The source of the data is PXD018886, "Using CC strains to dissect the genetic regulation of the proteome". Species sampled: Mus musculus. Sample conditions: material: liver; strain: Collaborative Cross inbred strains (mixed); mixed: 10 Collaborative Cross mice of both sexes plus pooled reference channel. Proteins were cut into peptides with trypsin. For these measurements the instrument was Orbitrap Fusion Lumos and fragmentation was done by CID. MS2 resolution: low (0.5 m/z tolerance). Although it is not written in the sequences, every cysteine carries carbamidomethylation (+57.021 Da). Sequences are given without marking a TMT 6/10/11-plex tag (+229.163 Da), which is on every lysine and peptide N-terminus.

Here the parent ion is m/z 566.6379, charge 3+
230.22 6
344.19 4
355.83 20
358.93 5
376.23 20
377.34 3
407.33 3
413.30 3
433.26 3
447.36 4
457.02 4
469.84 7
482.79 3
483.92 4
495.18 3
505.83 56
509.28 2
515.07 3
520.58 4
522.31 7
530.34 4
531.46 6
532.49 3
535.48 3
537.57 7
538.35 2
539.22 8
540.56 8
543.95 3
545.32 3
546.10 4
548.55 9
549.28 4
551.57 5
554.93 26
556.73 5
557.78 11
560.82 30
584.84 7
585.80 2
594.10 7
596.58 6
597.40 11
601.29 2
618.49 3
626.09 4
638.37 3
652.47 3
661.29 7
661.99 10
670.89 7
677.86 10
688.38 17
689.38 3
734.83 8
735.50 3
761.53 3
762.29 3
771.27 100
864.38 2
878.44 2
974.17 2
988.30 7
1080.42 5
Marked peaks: no assignments
Ranked matches: no peptide assigned